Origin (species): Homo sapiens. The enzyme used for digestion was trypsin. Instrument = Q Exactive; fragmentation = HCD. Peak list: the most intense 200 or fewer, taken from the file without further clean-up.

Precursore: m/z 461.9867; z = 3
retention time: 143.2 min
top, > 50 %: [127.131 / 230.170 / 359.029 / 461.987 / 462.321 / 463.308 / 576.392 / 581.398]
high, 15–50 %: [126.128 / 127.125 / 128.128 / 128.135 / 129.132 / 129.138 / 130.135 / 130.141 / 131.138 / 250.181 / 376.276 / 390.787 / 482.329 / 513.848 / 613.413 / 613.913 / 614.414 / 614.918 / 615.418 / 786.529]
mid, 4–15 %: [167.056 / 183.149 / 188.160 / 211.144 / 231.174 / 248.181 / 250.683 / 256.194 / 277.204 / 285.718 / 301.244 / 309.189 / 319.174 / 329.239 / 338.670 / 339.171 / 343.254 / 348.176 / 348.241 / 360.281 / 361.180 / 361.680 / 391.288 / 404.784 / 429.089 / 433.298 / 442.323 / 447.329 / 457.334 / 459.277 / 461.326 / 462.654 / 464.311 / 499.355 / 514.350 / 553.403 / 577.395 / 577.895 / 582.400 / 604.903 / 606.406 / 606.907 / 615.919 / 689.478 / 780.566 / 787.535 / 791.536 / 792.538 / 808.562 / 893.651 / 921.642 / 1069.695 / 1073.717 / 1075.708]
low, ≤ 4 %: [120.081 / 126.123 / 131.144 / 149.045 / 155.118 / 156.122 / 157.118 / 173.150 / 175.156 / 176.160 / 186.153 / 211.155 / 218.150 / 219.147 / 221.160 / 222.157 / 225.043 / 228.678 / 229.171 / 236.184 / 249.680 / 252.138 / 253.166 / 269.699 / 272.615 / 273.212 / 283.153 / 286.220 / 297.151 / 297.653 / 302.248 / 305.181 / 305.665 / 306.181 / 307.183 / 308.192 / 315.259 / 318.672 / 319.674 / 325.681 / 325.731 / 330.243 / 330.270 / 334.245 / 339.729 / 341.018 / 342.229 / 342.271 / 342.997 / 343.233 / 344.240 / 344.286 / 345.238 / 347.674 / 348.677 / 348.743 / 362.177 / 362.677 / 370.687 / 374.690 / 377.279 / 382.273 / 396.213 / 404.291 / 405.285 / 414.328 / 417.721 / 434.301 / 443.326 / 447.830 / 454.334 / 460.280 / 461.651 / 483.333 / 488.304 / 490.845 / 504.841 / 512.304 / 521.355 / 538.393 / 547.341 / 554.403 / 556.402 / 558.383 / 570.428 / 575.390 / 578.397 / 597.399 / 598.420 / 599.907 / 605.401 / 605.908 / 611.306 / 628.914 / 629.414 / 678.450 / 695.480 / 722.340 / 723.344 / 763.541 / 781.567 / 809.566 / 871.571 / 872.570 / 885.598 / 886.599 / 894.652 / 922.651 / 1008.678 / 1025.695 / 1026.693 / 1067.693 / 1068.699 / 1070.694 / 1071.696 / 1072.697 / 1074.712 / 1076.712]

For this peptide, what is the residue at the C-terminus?
Lysine, K.

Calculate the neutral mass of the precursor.
1382.938 Da, obtained as 3 × (m/z − 1.00728).

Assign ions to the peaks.
ion	m/z
y1 +K(tmt)	376.276
y3 +LS	576.392
y4 +I	689.478
y4²⁺	345.238
y5 +P	786.529
y6 +V	885.598
y7²⁺ +R	521.355
b1 +(tmt)-L	343.254
b2 +R	499.355
b2²⁺	250.181
b3 +V	598.420
b4 +P	695.480
b4²⁺	348.241
b5 +I	808.562
b5²⁺	404.784
b6 +L	921.642
b7 +S	1008.678
b7²⁺	504.841
y3-H2O	558.383
b2-NH3	482.329
b3-NH3	581.398
b4-NH3	678.450
b4-NH3²⁺	339.729
b5-NH3	791.536
a1	315.259
a3	570.428
a5	780.566
a6	893.651
precursor³⁺	461.987
intact tag	230.170
tag reporter	126.123
tag reporter	126.128
tag reporter	127.125
tag reporter	127.131
tag reporter	128.128
tag reporter	128.135
tag reporter	129.132
tag reporter	129.138
tag reporter	130.135
tag reporter	130.141
tag reporter	131.138
tag reporter	131.144
intact tag+i	231.174
b2²⁺+i	250.683
b4²⁺+i	348.743
y1+i	377.279
b5²⁺+i	405.285
precursor³⁺+i	462.321
precursor³⁺+2i	462.654
b2-NH3+i	483.333
y3+i	577.395
y3+2i	578.397
b3-NH3+i	582.400
a5+i	781.567
y5+i	787.535
b5-NH3+i	792.538
b5+i	809.566
y6+i	886.599
a6+i	894.652
b6+i	922.651

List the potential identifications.
(tmt)-LRVPILSK(tmt) (confidence 99%)

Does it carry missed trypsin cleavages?
The enzyme failed to cut after R2, giving a count of 1.

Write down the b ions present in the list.
b1, b2, b3, b4, b5, b6 and b7.